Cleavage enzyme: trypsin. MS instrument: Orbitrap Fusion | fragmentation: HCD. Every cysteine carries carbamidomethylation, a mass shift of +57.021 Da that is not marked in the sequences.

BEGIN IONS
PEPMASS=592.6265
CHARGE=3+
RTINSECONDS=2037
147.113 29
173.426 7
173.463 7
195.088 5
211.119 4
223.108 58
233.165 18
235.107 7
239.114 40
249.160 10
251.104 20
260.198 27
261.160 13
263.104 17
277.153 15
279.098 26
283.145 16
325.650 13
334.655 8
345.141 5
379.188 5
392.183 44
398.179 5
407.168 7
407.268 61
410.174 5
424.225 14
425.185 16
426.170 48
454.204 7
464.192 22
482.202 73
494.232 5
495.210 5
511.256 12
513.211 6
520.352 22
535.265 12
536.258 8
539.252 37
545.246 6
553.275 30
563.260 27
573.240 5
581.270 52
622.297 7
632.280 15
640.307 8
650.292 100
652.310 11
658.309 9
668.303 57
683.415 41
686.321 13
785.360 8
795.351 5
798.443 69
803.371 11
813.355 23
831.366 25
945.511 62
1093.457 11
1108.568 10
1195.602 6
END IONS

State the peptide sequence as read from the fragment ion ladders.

Precursor record: m/z 592.6265 | charge 3+ | neutral mass 1774.858 Da.

y series, read from the C-terminus, starting from water plus a proton (19.018):
y1 147.113: +128.095 = K
y2 260.198: +113.085 = L/I
y3 407.268: +147.070 = F
y4 520.352: +113.084 = L/I
y5 683.415: +163.063 = Y
y6 798.443: +115.028 = D
y7 945.511: +147.068 = F
y8 1108.568: +163.057 = Y
y9 1195.602: +87.034 = S
MH+ - last y ion: 580.26 = a gap (residues unknown)

We read the b series from the N-terminus, starting from a proton (1.007):
b2 239.114: +238.107 = a gap consistent with H + T
b(n) 425.185: +186.071 = a gap consistent with W, or A + D, or E + G
b(n) 482.202: +57.017 = G
b(n) 581.270: +99.068 = V
b(n) 668.303: +87.033 = S
b(n) 831.366: +163.063 = Y
b(n) 1093.457: +262.091 = a gap consistent with D + F, or M + M

From these steps alone: [238.107][186.071]GVSYFDYLFLK. Leu and Ile weigh the same, so both are written L.

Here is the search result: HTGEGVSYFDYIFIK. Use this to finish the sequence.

- HT: calculated 238.107, observed 238.107
- GE: calculated 186.064, observed 186.071
Calculated mass 1774.857 Da; observed 1774.858 Da.

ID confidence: firm, 99%
Labelled peaks:
147.11  y(1)
211.12  a(2)
223.11  int SY-CO
233.17  int IF-CO
235.11  int FD-CO
239.11  b(2)
249.16  int YI-CO
251.10  int SY
260.20  y(2)
261.16  int IF
263.10  int FD
277.15  int YI
279.10  int DY
325.65  b(7)-H2O++
334.66  b(7)++
345.14  int TGEG
392.18  int DYI
407.17  b(4)-H2O
407.27  y(3)
424.23  int YIF
425.19  b(4)
426.17  int YFD
454.20  a(5)
464.19  b(5)-H2O
482.20  b(5)
520.35  y(4)
539.25  int FDYI
553.28  a(6)
563.26  b(6)-H2O
581.27  b(6)
640.31  a(7)
650.29  b(7)-H2O
668.30  b(7)
683.42  y(5)
798.44  y(6)
803.37  a(8)
813.36  b(8)-H2O
831.37  b(8)
945.51  y(7)
1093.46  b(10)
1108.57  y(8)
1195.60  y(9)